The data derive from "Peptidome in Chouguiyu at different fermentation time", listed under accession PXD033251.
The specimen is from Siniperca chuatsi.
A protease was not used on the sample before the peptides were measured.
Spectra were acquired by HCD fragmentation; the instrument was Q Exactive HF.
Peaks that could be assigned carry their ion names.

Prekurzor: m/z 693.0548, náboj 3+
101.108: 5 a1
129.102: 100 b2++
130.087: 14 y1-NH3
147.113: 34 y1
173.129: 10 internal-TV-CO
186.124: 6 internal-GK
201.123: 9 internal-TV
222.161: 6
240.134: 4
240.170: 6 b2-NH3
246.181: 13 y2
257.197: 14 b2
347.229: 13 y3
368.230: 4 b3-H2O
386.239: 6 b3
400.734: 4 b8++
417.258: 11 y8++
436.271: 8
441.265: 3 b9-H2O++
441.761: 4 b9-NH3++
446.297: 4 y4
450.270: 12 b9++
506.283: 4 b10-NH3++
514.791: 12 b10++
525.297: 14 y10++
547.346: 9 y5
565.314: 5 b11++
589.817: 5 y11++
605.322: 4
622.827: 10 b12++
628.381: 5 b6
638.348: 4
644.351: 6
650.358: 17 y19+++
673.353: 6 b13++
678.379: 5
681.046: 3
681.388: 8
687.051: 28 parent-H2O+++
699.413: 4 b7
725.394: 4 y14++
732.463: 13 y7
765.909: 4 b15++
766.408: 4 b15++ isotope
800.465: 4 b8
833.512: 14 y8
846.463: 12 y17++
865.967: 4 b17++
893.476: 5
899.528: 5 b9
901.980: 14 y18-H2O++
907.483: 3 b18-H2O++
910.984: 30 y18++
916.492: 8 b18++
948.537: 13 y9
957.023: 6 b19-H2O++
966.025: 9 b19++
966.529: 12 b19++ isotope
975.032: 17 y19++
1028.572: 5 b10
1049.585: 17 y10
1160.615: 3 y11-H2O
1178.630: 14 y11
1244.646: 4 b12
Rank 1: KKEGGKATVETDTGKTVTVK, 99%
Modified residues: none
Chemical formula: C88H157N25O32
Calculated mass: 2076.1426 Da
Error: -0.0 ppm
Intensity explained: 92%
Cleavages seen: 16 of 19
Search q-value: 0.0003
Observed mass: 2076.143 Da